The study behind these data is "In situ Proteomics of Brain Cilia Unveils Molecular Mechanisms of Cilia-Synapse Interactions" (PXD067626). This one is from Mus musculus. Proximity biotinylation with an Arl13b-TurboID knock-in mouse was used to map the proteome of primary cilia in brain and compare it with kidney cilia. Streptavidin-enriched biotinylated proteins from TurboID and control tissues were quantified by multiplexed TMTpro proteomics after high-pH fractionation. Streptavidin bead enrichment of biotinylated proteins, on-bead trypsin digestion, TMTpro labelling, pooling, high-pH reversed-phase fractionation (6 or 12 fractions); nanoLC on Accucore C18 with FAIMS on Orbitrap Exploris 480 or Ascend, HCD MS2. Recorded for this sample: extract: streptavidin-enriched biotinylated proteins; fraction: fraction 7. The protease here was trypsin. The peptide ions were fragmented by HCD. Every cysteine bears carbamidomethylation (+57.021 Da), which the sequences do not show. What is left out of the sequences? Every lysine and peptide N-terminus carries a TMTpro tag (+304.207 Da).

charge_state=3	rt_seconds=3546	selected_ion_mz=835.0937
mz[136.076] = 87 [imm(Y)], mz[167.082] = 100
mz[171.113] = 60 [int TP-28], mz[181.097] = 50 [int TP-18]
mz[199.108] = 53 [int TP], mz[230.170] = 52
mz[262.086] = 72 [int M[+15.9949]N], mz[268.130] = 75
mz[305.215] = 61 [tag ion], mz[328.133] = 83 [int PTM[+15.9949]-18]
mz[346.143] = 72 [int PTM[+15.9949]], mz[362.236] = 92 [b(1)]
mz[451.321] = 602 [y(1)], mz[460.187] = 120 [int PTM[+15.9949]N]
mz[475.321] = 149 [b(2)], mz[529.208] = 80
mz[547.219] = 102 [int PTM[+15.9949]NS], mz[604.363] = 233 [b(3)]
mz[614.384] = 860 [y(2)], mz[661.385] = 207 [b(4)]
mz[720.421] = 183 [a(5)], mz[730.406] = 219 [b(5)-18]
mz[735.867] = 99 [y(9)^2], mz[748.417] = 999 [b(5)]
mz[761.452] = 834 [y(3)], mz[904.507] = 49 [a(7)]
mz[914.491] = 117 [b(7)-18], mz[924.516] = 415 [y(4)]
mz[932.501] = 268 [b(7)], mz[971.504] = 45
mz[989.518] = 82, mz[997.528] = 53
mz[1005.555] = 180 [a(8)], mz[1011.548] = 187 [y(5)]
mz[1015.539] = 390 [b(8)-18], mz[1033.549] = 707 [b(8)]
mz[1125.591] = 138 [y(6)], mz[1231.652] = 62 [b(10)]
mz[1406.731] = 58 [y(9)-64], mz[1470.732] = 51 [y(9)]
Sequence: GLEGSPSTPTM[+15.9949]NSYFYK, probability 99%
Modifications: oxidation on M11 | Chemical formula: C100[13C]14H173N21[15N]4O35S | Calculated monoisotopic mass: 2502.2598 Da | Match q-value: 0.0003 | Protein match: Protein VAC14 homolog (Vac14, Q80WQ2) | Residues: 513-529